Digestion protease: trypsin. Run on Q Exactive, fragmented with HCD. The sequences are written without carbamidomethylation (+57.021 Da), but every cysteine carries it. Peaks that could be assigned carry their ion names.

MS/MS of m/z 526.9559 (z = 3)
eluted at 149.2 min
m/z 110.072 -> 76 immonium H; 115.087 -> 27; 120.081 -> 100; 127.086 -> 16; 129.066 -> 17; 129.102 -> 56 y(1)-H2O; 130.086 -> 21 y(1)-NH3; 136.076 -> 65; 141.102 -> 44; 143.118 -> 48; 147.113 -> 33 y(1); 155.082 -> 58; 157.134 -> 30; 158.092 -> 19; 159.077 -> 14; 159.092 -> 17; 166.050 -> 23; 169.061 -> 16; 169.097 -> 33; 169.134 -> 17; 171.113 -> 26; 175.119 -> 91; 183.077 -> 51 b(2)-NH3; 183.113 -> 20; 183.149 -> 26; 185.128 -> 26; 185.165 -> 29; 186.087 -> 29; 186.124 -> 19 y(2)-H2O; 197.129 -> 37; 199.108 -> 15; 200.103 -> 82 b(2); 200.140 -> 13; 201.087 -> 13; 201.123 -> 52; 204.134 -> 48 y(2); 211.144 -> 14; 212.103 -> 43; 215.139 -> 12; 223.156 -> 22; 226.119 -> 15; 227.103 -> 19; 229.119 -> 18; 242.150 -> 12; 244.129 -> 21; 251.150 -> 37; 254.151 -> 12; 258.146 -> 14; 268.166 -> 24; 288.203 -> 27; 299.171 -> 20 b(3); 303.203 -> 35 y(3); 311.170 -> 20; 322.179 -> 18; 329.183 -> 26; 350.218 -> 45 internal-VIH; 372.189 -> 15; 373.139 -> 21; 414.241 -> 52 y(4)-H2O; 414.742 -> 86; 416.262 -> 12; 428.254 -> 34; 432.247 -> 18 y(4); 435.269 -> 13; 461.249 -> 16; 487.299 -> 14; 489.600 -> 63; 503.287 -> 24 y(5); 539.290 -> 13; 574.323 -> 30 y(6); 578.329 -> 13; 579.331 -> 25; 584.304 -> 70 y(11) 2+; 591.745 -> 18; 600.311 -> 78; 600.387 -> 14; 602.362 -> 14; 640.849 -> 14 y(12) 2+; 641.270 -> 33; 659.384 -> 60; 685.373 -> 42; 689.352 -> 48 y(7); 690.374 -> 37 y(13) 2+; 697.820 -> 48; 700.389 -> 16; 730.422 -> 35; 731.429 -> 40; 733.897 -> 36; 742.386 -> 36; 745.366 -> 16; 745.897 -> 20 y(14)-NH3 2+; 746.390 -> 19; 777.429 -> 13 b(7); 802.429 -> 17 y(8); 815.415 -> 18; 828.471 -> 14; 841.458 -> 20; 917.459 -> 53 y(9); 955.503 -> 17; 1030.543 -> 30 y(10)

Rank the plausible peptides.
AQVIHIDIDAAEVGK (high, 99%)